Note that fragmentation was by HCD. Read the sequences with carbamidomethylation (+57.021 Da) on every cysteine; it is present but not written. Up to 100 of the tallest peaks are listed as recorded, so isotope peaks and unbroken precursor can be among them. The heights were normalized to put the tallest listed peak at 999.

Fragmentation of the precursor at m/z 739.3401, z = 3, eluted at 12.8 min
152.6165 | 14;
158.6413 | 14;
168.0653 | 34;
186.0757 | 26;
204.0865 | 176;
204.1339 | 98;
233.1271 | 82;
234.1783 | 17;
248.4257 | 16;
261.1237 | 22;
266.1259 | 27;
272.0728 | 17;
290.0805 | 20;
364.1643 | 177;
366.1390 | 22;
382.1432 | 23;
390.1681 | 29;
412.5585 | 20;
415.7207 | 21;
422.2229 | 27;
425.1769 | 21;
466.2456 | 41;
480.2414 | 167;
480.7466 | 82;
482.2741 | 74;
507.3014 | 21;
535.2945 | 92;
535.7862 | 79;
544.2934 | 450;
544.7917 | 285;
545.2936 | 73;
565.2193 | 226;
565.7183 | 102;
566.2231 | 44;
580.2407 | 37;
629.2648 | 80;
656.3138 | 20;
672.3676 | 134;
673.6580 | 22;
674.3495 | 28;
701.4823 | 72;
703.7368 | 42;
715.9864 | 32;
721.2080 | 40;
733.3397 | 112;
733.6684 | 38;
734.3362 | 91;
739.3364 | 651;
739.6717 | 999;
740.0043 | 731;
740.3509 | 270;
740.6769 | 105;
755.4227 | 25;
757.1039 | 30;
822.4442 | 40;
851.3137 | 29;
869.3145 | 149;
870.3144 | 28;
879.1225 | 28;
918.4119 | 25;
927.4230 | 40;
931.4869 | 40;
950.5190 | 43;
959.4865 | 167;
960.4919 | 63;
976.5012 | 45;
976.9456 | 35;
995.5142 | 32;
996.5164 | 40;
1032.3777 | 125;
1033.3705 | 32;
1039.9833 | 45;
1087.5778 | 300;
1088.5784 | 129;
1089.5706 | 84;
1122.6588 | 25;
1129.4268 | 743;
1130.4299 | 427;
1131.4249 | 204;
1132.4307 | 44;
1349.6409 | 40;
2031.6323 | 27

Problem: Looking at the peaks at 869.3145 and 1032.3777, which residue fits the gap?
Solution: Gap: 163.0632 | Match: tyrosine (Y) | Residue mass: 163.0633

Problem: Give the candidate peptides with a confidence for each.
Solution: HQRIHTGEKPYECSECGK
Match probability: 0.90
Competing matches: HQRLHTGEKPYECSECGK 0.10

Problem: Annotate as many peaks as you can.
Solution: 204.13 (y2); 364.16 (y3); 580.24 (y5); 869.31 (y7); 1032.38 (y8); 1129.43 (y9); 565.22 (y9++); 629.26 (y10++); 1039.98 (y17++); 266.13 (b2); 422.22 (b3); 672.37 (b5); 415.72 (b7++); 959.49 (b8); 480.24 (b8++); 1087.58 (b9); 544.29 (b9++); 674.35 (b11++); 851.31 (y7-H2O); 535.29 (b9-H2O++); 535.79 (b9-NH3++); 918.41 (b15-NH3++); 931.49 (a8); 733.34 (parent-H2O+++); 739.34 (parent+++); 233.13 (int PY-CO); 261.12 (int PY); 272.07 (int EC-H2O); 290.08 (int EC); 390.17 (int PYE); 425.18 (int HTGE); 480.75 (b8++ 13C); 544.79 (b9++ 13C); 545.29 (b9++ 13C2); 565.72 (y9++ 13C); 566.22 (y9++ 13C2); 733.67 (parent-H2O+++ 13C); 739.67 (parent+++ 13C); 740.00 (parent+++ 13C2); 870.31 (y7 13C); 960.49 (b8 13C); 1088.58 (b9 13C); 1130.43 (y9 13C); 1131.42 (y9 13C2); 1132.43 (y9 13C3)

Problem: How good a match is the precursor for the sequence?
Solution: The deviation from the calculated m/z of 739.3372 is +3.9 ppm.

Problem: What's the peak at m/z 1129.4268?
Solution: Ion: y9. m/z: 1129.4268. Corresponds to the last 9 residues (PYECSECGK), charge 1+.